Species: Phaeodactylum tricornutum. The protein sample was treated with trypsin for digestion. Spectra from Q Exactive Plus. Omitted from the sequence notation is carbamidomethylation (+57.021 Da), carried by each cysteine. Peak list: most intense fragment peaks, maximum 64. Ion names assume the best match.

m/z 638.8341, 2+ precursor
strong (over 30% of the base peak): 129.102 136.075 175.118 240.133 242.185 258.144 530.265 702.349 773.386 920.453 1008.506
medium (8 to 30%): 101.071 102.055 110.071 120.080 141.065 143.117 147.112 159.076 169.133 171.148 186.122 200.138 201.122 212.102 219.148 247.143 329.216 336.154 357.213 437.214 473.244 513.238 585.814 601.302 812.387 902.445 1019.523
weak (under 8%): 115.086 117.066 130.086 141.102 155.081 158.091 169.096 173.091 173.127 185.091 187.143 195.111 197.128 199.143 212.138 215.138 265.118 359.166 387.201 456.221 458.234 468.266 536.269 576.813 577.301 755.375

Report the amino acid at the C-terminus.
R, arginine.

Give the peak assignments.
  120.080 imm. F
  141.065 b(2)-H2O
  155.081 int(GP)
  158.091 y(1)-NH3
  159.076 b(2)
  171.148 int(VV-CO)
  173.091 int(AT)
  173.127 int(TV-CO)
  175.118 y(1)
  199.143 int(VV)
  201.122 int(TV)
  212.102 int(PN)
  219.148 int(VF-CO)
  240.133 b(3)-H2O
  247.143 int(VF)
  258.144 b(3)
  329.216 a(4)
  357.213 b(4)
  359.166 y(3)-NH3
  387.201 y(8)²⁺
  456.221 y(4)-NH3
  473.244 y(4)
  513.238 y(5)-NH3
  530.265 y(5)
  601.302 y(6)
  702.349 y(7)
  755.375 y(8)-H2O
  773.386 y(8)
  902.445 y(9)-H2O
  920.453 y(9)
  1019.523 y(10)

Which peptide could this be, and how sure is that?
{"GTVVFATAGPNSR": "near certain"}

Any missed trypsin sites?
No missed sites.

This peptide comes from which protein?
peptidylprolyl isomerase (PTTT1_LOCUS21879, A0A8J9T5A8), residues 52 to 64.